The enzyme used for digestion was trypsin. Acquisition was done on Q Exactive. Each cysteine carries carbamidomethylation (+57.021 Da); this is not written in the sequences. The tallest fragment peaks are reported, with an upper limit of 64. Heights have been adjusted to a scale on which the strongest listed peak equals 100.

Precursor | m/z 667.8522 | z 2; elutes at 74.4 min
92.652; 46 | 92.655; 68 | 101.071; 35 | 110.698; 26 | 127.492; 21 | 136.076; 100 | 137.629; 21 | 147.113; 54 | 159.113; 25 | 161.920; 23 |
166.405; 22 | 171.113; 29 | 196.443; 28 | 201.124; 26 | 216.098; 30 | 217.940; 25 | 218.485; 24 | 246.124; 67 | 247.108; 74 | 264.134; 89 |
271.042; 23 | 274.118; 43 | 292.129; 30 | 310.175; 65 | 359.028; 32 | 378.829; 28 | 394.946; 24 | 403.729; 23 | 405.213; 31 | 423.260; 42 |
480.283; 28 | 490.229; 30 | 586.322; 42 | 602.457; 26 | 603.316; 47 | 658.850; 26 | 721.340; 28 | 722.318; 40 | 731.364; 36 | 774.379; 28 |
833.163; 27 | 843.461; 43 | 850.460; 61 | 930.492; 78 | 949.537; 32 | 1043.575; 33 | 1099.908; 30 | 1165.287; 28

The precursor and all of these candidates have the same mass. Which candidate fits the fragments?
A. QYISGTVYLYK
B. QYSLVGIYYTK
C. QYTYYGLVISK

A
Matching the b and y ions to the spectrum gives 9 for A, 4 for B and 3 for C.

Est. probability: 99%
Marked peaks: 101.071 [a1], 136.076 [Imm-Y], 147.113 [y1], 201.124 [internal IS], 264.134 [a2], 274.118 [b2-H2O], 292.129 [b2], 310.175 [y2], 405.213 [b3], 423.260 [y3], 586.322 [y4], 658.850 [precursor-H2O^2], 731.364 [b7-H2O], 843.461 [y7], 930.492 [y8], 1043.575 [y9]